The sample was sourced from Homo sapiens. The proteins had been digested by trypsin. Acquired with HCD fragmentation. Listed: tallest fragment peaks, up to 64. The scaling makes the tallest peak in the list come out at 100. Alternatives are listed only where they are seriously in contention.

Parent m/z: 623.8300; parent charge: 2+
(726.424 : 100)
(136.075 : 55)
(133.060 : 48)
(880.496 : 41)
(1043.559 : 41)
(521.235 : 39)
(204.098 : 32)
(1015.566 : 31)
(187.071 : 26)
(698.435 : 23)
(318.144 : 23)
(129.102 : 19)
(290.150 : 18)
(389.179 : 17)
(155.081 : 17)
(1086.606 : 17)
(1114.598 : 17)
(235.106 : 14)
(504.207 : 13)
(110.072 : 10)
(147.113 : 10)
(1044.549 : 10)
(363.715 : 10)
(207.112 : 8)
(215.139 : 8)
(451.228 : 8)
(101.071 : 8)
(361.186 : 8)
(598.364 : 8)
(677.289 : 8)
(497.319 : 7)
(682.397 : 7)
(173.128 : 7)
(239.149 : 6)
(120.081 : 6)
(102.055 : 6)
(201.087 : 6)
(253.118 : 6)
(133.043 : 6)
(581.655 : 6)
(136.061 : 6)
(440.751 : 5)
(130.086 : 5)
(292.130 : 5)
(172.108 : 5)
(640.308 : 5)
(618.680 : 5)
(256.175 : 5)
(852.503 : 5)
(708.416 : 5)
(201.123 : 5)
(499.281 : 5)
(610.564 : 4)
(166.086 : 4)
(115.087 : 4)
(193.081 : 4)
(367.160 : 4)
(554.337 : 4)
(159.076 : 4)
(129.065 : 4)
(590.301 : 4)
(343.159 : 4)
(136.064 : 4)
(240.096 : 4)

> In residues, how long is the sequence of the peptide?
Peptide length = 11 residues.

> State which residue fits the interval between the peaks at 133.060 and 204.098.
gap=71.038; residue=alanine (A); residue mass=71.037

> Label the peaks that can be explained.
101.071 (imm. Q); 133.060 (y1); 136.075 (imm. Y); 155.081 (int(PG)); 187.071 (y2-NH3); 204.098 (y2); 207.112 (int(YA-CO)); 235.106 (int(YA)); 239.149 (b2-NH3); 256.175 (b2); 292.130 (int(GYA)); 318.144 (int(PGY)); 363.715 (b6²⁺); 367.160 (y3); 389.179 (int(PGYA)); 440.751 (b8²⁺); 497.319 (b4); 504.207 (y5-NH3); 521.235 (y5); 598.364 (b5); 708.416 (b6-H2O); 726.424 (b6); 852.503 (a8); 880.496 (b8); 1015.566 (a9); 1043.559 (b9); 1086.606 (a10); 1114.598 (b10)

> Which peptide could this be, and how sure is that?
  VRIQTQPGYAN, probability 99%

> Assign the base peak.
Peak at m/z 726.424, assigned b6: the first 6 residues (VRIQTQ), charge 1+.

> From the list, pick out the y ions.
y1, y2, y3 and y5.

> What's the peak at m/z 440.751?
At m/z 440.751: b8²⁺, corresponding to the first 8 residues (VRIQTQPG), charge 2+.

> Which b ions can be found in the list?
b2, b4, b5, b6, b8, b9 and b10.